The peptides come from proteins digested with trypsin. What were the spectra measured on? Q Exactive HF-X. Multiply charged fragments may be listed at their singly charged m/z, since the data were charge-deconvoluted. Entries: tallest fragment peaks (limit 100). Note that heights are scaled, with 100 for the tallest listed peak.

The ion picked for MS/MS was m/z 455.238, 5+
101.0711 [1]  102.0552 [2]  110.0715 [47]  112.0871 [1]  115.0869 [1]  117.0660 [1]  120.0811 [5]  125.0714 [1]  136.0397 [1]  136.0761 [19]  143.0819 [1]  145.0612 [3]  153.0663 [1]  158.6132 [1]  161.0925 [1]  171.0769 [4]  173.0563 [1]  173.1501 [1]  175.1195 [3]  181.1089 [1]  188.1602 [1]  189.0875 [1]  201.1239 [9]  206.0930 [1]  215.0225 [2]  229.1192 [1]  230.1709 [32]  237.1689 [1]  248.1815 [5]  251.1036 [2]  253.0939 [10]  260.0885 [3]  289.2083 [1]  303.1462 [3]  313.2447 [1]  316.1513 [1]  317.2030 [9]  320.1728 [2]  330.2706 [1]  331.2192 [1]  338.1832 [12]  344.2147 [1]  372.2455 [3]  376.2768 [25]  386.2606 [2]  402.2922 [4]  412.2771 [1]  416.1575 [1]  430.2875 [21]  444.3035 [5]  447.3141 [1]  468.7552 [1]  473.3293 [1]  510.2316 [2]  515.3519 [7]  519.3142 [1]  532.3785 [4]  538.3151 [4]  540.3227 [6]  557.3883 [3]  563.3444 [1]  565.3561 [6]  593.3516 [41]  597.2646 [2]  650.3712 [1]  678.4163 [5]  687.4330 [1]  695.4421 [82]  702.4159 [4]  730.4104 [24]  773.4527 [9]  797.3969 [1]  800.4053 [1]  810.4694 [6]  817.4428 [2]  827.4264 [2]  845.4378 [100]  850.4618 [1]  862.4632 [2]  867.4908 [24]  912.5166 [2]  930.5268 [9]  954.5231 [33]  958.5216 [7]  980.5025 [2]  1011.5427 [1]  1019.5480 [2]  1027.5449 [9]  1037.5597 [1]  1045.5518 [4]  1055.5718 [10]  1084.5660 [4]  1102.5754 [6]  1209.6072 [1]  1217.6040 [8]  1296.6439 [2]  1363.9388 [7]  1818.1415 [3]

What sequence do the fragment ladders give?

The precursor sits at m/z 455.238 with charge 5+, so the neutral mass is 2271.154 Da.

y series from the C-terminal end, starting value H2O + H+ (19.018):
y1 376.2768: +357.2590 = K(+229.16)
y2 532.3785: +156.1017 = R
y3 695.4421: +163.0636 = Y
y4 810.4694: +115.0273 = D
y5 867.4908: +57.0214 = G
y6 954.5231: +87.0323 = S
y7 1055.5718: +101.0487 = T
From the end of the y ladder to the whole peptide (MH+): 1216.59 = a stretch of undetermined residues

b series (read from the N-terminus; start 1.007, a proton):
b1 317.2030: +316.1957 = S with the terminal +229.16
b2 430.2875: +113.0845 = L/I
b3 593.3516: +163.0641 = Y
b4 730.4104: +137.0588 = H
b5 845.4378: +115.0274 = D
b6 958.5216: +113.0838 = L/I
b7 1045.5518: +87.0302 = S
b8 1102.5754: +57.0236 = G
b9 1217.6040: +115.0286 = D

The matched sequence, (+229.16)-SLYHDISGDTSGDYRK(+229.16), has a theoretical mass of 2271.154 Da. Telling L from I takes more than these masses.

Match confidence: 0.99
Ion assignments: 110.0715 [immonium H], 112.0871 [immonium R-NH3], 117.0660 [int. SG-CO], 136.0761 [immonium Y], 145.0612 [int. SG], 161.0925 [int. TS-CO], 171.0769 [int. TS-H2O], 173.0563 [int. GD], 189.0875 [int. TS], 201.1239 [int. IS], 229.1192 [int. DI], 230.1709 [tag ion], 253.0939 [int. HD], 260.0885 [int. SGD], 289.2083 [a1], 316.1513 [int. DIS], 317.2030 [b1], 320.1728 [int. YR], 376.2768 [y1], 402.2922 [a2], 412.2771 [b2-H2O], 416.1575 [int. YHD], 430.2875 [b2], 468.7552 [y6-H2O 2+], 515.3519 [y2-NH3], 532.3785 [y2], 565.3561 [a3], 593.3516 [b3], 678.4163 [y3-NH3], 695.4421 [y3], 702.4159 [a4], 730.4104 [b4], 810.4694 [y4], 817.4428 [a5], 827.4264 [b5-H2O], 845.4378 [b5], 850.4618 [y5-NH3], 867.4908 [y5], 930.5268 [a6], 954.5231 [y6], 958.5216 [b6], 1027.5449 [b7-H2O], 1037.5597 [y7-H2O], 1045.5518 [b7], 1055.5718 [y7], 1084.5660 [b8-H2O], 1102.5754 [b8], 1209.6072 [y9-H2O], 1217.6040 [b9], 1296.6439 [y10-H2O]